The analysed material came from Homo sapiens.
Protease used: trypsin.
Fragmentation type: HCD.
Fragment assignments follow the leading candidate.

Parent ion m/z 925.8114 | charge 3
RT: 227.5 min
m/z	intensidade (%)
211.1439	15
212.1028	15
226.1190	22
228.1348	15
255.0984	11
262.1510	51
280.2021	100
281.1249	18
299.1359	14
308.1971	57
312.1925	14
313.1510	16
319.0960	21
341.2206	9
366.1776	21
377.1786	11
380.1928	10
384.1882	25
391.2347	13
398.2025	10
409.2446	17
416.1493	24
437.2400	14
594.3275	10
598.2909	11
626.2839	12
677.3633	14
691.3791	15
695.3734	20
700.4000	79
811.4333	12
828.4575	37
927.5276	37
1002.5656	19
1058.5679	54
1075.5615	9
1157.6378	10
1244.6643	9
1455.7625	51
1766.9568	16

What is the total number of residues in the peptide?
A total of 25 residues.

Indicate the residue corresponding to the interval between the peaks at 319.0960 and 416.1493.
The gap equals 97.0533 and corresponds to proline (P), which has a residue mass of 97.0528.

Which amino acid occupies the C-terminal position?
Arginine [R].

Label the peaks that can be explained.
211.1439 (internal-PI) | 212.1028 (internal-PN) | 226.1190 (internal-PQ) | 228.1348 (internal-VQ) | 255.0984 (b2-CH4SO+) | 262.1510 (y2+) | 281.1249 (internal-PNS-H2O) | 299.1359 (internal-PNS) | 308.1971 (internal-PPI) | 312.1925 (internal-PLT) | 313.1510 (internal-PQS) | 319.0960 (b2+) | 377.1786 (y3+) | 384.1882 (internal-PQSA) | 398.2025 (internal-PNSV) | 409.2446 (internal-PLTP) | 416.1493 (b3+) | 437.2400 (internal-EPPI) | 594.3275 (internal-PIPQSA) | 598.2909 (a5+) | 626.2839 (b5+) | 700.4000 (y6+) | 811.4333 (y7-NH3+) | 828.4575 (y7+) | 927.5276 (y8+) | 1058.5679 (y9+) | 1075.5615 (y20++) | 1157.6378 (y10+) | 1244.6643 (y11+) | 1455.7625 (y13+) | 1766.9568 (y16+)

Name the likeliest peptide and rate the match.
{"(+42.01)-M(+15.99)EPPIPQSAPLTPNSVMVQPLLDSR": 0.99}

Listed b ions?
b2, b3 and b5.